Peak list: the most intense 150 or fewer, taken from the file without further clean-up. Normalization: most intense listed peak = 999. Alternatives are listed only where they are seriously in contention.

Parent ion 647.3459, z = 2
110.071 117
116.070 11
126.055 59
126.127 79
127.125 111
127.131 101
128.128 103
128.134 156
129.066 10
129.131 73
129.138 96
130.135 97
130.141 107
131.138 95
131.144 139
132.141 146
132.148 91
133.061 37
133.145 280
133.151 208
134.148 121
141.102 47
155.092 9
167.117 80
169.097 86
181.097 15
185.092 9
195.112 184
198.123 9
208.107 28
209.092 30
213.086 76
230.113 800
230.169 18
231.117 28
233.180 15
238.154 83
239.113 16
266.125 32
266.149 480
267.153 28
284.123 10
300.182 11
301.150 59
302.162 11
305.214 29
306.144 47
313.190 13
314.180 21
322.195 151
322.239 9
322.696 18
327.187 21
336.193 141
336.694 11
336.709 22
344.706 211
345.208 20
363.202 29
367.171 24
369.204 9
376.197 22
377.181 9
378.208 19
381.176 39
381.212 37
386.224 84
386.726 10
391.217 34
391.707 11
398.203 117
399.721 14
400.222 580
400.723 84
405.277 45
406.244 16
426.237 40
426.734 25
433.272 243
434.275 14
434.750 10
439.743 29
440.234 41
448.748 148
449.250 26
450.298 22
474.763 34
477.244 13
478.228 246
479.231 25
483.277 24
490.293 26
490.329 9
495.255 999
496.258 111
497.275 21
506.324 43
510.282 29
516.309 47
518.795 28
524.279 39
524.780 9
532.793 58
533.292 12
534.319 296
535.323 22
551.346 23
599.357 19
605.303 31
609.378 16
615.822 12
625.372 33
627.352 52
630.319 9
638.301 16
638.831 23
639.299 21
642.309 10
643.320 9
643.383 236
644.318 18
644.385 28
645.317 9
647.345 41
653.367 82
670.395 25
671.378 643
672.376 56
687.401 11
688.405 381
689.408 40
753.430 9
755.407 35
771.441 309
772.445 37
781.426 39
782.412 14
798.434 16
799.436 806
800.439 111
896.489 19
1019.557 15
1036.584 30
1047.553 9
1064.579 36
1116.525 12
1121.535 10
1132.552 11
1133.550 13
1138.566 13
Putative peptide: (tmtpro)-QTHQPPAPN
Match confidence: 0.99
Formula: C50[13C]7H89N15[15N]2O17; Calculated monoisotopic mass: 1292.6798 Da; Backbone bonds with an ion: 7 of 8; Species: Homo sapiens; Neutral mass: 1292.677 Da; Specificity: one end was not made by the enzyme
Ion assignments:
y5: 495.255
b4: 799.436
y2: 230.113
b3: 671.378
b4²⁺: 400.222
int(PPA): 266.149
a4: 771.441
b2: 534.319
reporter ion: 133.145
y5-NH3: 478.228
b1: 433.272
a3: 643.383
reporter ion: 133.151
int(PP): 195.112
reporter ion: 128.134
b5²⁺: 448.748
reporter ion: 132.141
reporter ion: 131.144
reporter ion: 134.148
y4: 398.203
immonium H: 110.071
reporter ion: 127.125
b4 isotope: 800.439
y5 isotope: 496.258
reporter ion: 130.141
reporter ion: 128.128
reporter ion: 127.131
reporter ion: 130.135
reporter ion: 129.138
reporter ion: 131.138
reporter ion: 132.148
int(PA): 169.097
b4²⁺ isotope: 400.723
b3-H2O: 653.367
int(PP-CO): 167.117
reporter ion: 126.127
y2-NH3: 213.086
reporter ion: 129.131
y3: 301.150
b7²⁺: 532.793
b3 isotope: 672.376
int(PA-CO): 141.102
b2-H2O: 516.309
a1: 405.277
a2: 506.324
b5-NH3²⁺: 440.234
precursor²⁺: 647.345
y4-NH3: 381.176
b7-NH3²⁺: 524.279
b4-H2O: 781.426
a4 isotope: 772.445
b7: 1064.579
b4-H2O²⁺: 391.217
int(HQ): 266.125
a7: 1036.584
b5-H2O²⁺: 439.743
intact tag: 305.214
int(PPAP): 363.202
a3 isotope: 644.385
y2 isotope: 231.117
int(PPA) isotope: 267.153
b5²⁺ isotope: 449.250
y5-NH3 isotope: 479.231
int(THQ): 367.171
precursor-NH3²⁺: 638.831
b2 isotope: 535.323
b6²⁺: 497.275
b5: 896.489
int(TH): 239.113
b4-NH3: 782.412
b1 isotope: 434.275
b7²⁺ isotope: 533.292
b4-NH3²⁺: 391.707
y3-NH3: 284.123
b7-NH3: 1047.553
b7-NH3²⁺ isotope: 524.780

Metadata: Sampled organism(s): Homo sapiens. The digesting enzyme was trypsin. For these measurements the instrument was Orbitrap Exploris 480 and fragmentation was done by HCD.